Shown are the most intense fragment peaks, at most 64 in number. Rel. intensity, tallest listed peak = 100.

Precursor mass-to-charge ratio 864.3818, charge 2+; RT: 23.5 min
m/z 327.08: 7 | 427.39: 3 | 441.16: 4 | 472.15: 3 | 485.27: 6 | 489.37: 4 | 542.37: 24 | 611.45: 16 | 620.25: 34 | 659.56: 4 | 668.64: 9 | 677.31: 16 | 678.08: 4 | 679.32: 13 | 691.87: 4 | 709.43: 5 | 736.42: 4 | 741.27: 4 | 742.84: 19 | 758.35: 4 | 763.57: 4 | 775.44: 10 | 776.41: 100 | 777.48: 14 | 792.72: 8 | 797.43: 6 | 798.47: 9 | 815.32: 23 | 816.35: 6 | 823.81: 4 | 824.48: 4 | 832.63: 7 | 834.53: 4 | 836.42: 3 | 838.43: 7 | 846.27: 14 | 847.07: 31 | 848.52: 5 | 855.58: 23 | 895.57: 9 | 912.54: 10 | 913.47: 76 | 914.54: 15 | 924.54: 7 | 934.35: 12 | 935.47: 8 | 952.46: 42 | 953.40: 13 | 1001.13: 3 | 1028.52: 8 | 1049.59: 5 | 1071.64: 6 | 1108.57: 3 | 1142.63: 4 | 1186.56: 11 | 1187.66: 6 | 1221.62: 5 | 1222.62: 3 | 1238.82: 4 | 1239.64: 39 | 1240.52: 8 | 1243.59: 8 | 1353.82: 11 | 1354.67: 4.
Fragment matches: {"472.15": "b(5)-NH3", "485.27": "y(5)", "489.37": "b(5)", "542.37": "y(6)", "611.45": "y(12)-H2O++", "620.25": "y(12)++", "677.31": "y(13)++", "679.32": "y(7)", "742.84": "y(14)++", "758.35": "y(8)-H2O", "776.41": "y(8)", "777.48": "y(8) 13C", "792.72": "y(15)++", "797.43": "b(8)-H2O", "815.32": "b(8)", "816.35": "b(8) 13C", "855.58": "precursor-H2O++", "913.47": "y(9)", "914.54": "y(9) 13C", "924.54": "a(9)", "934.35": "b(9)-H2O", "952.46": "b(9)", "953.40": "b(9) 13C", "1028.52": "y(10)", "1049.59": "b(10)", "1142.63": "y(11)", "1186.56": "b(11)", "1187.66": "b(11) 13C", "1221.62": "y(12)-H2O", "1239.64": "y(12)", "1240.52": "y(12) 13C", "1243.59": "b(12)", "1353.82": "y(13)", "1354.67": "y(13) 13C"}
Candidate peptides: {"GSVMNPNDHPHGGGEGR[Label:13C(6)15N(4)]": "99%"}
Mods: a heavy SILAC label on R17 | From protein: Large ribosomal subunit protein uL2 (rplB, A6QJ89) | Organism: Staphylococcus aureus

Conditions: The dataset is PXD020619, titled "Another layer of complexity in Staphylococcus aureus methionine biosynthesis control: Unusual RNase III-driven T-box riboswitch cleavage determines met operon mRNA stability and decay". Taxon: Staphylococcus aureus subsp. aureus str. Newman. Proteolysis was carried out with trypsin. MS2 fragmentation method: CID. Fragment masses are of low resolution, good to about 0.5 m/z.